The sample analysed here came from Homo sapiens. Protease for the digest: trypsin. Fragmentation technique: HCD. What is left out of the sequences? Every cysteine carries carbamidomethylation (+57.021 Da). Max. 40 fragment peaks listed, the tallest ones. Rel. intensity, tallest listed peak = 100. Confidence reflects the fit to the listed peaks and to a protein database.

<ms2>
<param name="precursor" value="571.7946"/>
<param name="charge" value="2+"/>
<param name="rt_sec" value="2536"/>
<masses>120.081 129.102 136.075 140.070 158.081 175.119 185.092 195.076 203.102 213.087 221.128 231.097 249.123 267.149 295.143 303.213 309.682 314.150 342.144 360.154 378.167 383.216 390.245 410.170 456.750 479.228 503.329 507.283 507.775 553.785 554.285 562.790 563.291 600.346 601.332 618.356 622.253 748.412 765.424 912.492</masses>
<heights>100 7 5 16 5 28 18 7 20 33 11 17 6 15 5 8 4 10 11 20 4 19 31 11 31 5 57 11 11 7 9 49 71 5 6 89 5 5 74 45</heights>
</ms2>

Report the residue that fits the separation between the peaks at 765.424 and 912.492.
With a residue mass of 147.068, phenylalanine (F) matches the gap of 147.068.

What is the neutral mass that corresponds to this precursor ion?
(m/z − 1.00728) × 2 = 1141.575 Da.

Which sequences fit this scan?
- ETFFN(deam)LSKR (firm, 99%)

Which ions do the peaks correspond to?
120.081 = F immonium | 618.356 = y5 | 765.424 = y6 | 503.329 = y4 | 562.790 = precursor-H2O++ | 912.492 = y7 | 213.087 = b2-H2O | 390.245 = y3 | 456.750 = y7++ | 175.119 = y1 | 360.154 = b3-H2O | 203.102 = a2 | 383.216 = y6++ | 231.097 = b2 | 267.149 = int. FF-CO | 410.170 = int. FFN(deam) | 221.128 = int. TF-CO | 303.213 = y2 | 601.332 = y5-NH3 | 249.123 = int. TF | 600.346 = y5-H2O | 295.143 = int. FF | 622.253 = b5-H2O | 309.682 = y5++ | 378.167 = b3

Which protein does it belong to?
Protein Z-dependent protease inhibitor (SERPINA10, Q9UK55), residues 176 to 184.

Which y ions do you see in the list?
y1, y2, y3, y4, y5, y6 and y7.

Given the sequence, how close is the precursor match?
m/z calculated: 571.7957. Resulting error: -1.9 ppm.